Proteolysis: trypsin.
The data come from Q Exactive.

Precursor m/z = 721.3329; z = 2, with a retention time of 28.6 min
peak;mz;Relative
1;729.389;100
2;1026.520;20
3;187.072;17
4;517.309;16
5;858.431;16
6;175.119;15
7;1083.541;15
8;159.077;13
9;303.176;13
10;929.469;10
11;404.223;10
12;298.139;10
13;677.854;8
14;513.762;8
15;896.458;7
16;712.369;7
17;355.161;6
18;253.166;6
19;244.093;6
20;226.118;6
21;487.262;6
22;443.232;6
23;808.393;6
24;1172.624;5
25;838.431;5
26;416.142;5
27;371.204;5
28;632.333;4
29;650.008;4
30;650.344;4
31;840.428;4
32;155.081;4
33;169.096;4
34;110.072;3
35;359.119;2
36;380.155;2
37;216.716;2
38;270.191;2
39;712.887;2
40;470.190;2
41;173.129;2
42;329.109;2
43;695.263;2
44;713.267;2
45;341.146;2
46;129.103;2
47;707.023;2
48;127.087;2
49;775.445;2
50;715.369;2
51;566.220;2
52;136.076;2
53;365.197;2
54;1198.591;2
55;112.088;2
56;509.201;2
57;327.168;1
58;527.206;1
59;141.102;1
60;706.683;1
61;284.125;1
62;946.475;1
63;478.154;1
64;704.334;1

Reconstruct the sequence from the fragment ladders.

The precursor ion (m/z 721.3329, charge 2+) has a neutral mass of 1440.651 Da.

Start at 19.018 (water plus a proton) and follow the y series from the C-terminus:
y1 175.119: +156.101 = R
y2 303.176: +128.057 = Q
y3 404.223: +101.047 = T
y4 517.309: +113.086 = L/I
y5 632.333: +115.024 = D
y6 729.389: +97.056 = P
y7 858.431: +129.042 = E
y8 929.469: +71.038 = A
y9 1026.520: +97.051 = P
y10 1083.541: +57.021 = G
Gap from the last y ion to MH+: 358.12 = a stretch that the mass alone does not identify

Starting from a proton (1.007), the b series reads from the N-terminus:
b? 187.072: +186.065 = a mass that would fit W, or A + D, or E + G
b? 244.093: +57.021 = G
b? 359.119: +115.026 = D
b? 416.142: +57.023 = G
b? 713.267: +297.125 = a stretch that the mass alone does not identify

Sequence with mass gaps: (186.065 Da)GDGPAEPDLTQR. Read L as L or I.

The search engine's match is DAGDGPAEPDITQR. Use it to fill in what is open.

- DA: calculated 186.064, observed 186.065
Total: 1440.648 Da calculated, 1440.651 Da from the precursor.

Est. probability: 99%
Ion assignments:
112.09	immonium R-NH3
127.09	internal GP-CO
141.10	internal PA-CO
155.08	internal GP
159.08	a2
169.10	internal PA
175.12	y1
187.07	b2
226.12	internal GPA
244.09	b3
298.14	internal PAE
303.18	y2
341.15	internal DGPA
355.16	internal GPAE
359.12	b4
404.22	y3
416.14	b5
513.76	y9²⁺
517.31	y4
566.22	b7-H2O
632.33	y5
695.26	b8-H2O
712.37	y6-NH3
713.27	b8
729.39	y6
840.43	y7-H2O
858.43	y7
929.47	y8
1026.52	y9
1083.54	y10